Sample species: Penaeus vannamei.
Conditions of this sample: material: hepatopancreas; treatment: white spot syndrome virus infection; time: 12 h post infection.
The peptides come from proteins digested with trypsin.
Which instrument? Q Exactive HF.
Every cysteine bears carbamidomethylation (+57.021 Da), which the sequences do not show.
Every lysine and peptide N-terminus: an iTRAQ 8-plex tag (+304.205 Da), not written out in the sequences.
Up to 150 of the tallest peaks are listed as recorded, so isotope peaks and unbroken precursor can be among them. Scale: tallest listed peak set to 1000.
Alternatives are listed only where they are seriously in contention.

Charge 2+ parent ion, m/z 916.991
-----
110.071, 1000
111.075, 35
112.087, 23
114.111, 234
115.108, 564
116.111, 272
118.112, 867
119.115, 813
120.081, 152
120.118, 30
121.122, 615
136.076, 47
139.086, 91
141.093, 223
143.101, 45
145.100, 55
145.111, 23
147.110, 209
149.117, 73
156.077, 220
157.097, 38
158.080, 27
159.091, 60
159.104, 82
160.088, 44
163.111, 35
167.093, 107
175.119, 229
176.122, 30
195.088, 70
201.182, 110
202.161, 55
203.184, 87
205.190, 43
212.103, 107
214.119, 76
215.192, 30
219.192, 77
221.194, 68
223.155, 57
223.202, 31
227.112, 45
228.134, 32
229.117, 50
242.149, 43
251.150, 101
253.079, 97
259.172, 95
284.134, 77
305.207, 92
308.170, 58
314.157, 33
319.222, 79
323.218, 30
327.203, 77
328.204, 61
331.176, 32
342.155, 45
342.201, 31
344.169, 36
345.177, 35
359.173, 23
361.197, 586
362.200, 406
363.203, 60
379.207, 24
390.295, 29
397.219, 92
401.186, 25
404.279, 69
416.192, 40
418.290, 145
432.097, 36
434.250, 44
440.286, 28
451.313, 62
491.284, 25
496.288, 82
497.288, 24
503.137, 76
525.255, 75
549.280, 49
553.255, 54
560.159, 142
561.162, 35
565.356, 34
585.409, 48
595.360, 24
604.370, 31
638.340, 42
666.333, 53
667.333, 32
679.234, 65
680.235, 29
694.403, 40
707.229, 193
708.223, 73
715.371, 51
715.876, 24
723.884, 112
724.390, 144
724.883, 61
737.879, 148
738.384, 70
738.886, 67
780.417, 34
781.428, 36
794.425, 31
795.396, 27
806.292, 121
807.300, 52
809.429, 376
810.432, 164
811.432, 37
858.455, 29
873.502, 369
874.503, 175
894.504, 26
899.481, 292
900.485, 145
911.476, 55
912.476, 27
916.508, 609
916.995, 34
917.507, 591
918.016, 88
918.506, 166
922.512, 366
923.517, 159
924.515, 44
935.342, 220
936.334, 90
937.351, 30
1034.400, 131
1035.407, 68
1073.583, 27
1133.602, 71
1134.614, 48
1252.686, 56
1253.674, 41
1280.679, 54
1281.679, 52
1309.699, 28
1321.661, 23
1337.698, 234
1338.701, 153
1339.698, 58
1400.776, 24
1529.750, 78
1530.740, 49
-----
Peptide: VFEELPNFGHIQV [0.99]
PTMs: only the fixed ones; Molecular formula: C79[13C]7H129N20[15N]O23; Explained intensity: 43%; Protein: Hemocyanin (C7M84_003447, A0A3R7N5I8); Location: 574-586; Species: Penaeus vannamei; Observed mass: 1831.967 Da; Termini: one end was not made by the enzyme; Residues the ladder does not order: F2-E4, P6-N7
Fragment ions:
110.071	imm H
118.112	reporter ion
119.115	reporter ion
121.122	reporter ion
115.108	reporter ion
809.429	b4
922.512	b5
116.111	reporter ion
1337.698	b9
114.111	reporter ion
810.432	b4 M+1
923.517	b5 M+1
1338.701	b9 M+1
737.879	b10 2+
496.288	y4
1133.602	b7
738.384	b10 2+ M+1
404.279	b1
738.886	b10 2+ M+2
1339.698	b9 M+2
308.170	internal-GHI
1252.686	a8
911.476	y8
1280.679	b8
666.333	internal-PNFGHI
1281.679	b8 M+1
715.371	y12 2+
229.117	y2-NH3
1134.614	b7 M+1
342.155	internal-FGH
924.515	b5 M+2
416.192	internal-PNFG
811.432	b4 M+2
111.075	imm H M+1
916.995	precursor 2+
667.333	internal-PNFGHI M+1
228.134	y2-H2O
342.201	y3-NH3
794.425	b11 2+
120.118	reporter ion
858.455	b12 2+
1309.699	a9
912.476	y8 M+1
715.876	y12 2+ M+1
379.207	internal-HIQ
497.288	y4 M+1